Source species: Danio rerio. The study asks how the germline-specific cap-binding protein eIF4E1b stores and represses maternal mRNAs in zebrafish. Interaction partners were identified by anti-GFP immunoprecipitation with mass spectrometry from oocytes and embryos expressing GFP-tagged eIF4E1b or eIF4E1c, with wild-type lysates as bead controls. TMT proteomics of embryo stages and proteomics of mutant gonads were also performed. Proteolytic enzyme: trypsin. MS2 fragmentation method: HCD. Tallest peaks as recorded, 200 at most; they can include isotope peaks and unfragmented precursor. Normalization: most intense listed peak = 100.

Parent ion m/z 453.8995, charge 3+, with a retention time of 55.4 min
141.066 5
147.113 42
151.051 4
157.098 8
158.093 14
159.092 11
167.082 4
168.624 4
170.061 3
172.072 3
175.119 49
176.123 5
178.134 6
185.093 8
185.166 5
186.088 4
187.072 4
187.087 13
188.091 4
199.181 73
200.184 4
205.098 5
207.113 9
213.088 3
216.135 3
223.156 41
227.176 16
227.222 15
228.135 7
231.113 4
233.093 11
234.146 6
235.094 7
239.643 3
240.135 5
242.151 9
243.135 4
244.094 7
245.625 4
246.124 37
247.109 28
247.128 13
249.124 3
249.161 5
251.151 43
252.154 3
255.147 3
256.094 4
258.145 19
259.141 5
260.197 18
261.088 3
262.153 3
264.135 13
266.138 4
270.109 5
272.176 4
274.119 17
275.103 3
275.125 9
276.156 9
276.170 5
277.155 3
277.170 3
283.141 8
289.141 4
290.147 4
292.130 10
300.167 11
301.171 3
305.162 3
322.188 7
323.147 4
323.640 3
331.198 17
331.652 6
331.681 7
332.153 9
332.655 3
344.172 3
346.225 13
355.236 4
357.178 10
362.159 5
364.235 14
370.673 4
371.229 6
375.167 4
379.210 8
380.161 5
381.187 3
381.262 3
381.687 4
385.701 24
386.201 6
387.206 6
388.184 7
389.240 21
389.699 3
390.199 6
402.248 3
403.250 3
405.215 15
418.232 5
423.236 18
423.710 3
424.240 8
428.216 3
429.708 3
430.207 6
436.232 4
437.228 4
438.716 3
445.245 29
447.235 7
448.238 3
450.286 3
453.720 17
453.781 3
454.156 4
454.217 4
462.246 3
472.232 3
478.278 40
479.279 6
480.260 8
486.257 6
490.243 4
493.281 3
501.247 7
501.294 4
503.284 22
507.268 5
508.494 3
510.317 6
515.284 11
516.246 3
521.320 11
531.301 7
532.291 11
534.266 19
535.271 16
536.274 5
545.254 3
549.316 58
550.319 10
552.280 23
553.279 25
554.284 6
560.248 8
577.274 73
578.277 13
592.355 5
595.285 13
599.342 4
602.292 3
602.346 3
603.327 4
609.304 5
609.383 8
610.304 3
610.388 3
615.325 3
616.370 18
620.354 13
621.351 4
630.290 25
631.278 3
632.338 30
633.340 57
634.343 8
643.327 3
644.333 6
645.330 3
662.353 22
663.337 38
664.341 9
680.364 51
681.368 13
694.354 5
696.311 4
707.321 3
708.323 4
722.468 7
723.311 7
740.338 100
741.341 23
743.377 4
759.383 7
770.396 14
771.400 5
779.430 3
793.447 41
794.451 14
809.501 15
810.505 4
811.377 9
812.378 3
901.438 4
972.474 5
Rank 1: HILNAAYN(-nh3)TGFR (leaning)
Neutral mass: 1358.677 Da
Identified fragments: y1-NH3 at 158.093, y1 at 175.119, y1 isotope at 176.123, a2 at 223.156, b4 2+ at 239.643, b2 at 251.151, b2 isotope at 252.154, internal N(-nh3)TG at 256.094, y5 2+ at 289.141, y2-NH3 at 305.162, y2 at 322.188, b3-H2O at 346.225, y6-NH3 2+ at 362.159, b3 at 364.235, y6 2+ at 370.673, y3 at 379.210, a4 at 450.286, y4-H2O at 462.246, b4 at 478.278, b4 isotope at 479.279, y4 at 480.260, a5 at 521.320, b5-H2O at 531.301, b5-NH3 at 532.291, b5 at 549.316, b5 isotope at 550.319, y5-NH3 at 560.248, y5 at 577.274, y5 isotope at 578.277, a6 at 592.355, b6-H2O at 602.346, b6-NH3 at 603.327, b6 at 620.354, y6-NH3 at 723.311, y6 at 740.338, y6 isotope at 741.341, y7 at 811.377, y7 isotope at 812.378